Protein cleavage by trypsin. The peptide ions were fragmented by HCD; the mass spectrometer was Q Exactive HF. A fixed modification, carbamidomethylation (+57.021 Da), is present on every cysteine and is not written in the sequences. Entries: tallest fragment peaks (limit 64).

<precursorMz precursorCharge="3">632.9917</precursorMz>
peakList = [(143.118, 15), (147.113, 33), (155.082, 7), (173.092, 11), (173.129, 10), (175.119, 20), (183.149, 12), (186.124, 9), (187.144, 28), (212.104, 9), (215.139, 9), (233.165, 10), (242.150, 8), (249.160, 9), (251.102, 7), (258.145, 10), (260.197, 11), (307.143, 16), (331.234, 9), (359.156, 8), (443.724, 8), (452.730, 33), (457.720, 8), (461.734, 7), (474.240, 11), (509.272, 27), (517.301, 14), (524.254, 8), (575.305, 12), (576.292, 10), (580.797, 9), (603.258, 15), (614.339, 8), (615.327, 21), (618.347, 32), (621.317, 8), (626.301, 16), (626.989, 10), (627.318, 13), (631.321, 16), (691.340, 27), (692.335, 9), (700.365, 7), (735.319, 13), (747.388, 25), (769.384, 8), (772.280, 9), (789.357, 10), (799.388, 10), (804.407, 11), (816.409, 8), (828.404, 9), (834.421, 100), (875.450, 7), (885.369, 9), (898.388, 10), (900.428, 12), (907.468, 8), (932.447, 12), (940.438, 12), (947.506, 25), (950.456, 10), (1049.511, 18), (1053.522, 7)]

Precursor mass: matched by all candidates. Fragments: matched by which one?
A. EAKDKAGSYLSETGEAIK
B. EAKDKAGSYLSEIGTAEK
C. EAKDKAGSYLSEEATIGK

The answer is EAKDKAGSYLSETGEAIK, option A.

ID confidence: secure, 99%
Assignments:
| m/z | ion |
|---|---|
| 147.113 | y1 |
| 173.092 | a2 |
| 260.197 | y2 |
| 331.234 | y3 |
| 359.156 | int(TGEA) |
| 517.301 | y5 |
| 618.347 | y6 |
| 626.989 | p-H2O 3+ |
| 627.318 | p-NH3 3+ |
| 700.365 | b7 |
| 747.388 | y7 |
| 769.384 | b8-H2O |
| 816.409 | y8-H2O |
| 834.421 | y8 |
| 875.450 | y17-H2O 2+ |
| 932.447 | b9-H2O |
| 947.506 | y9 |
| 950.456 | b9 |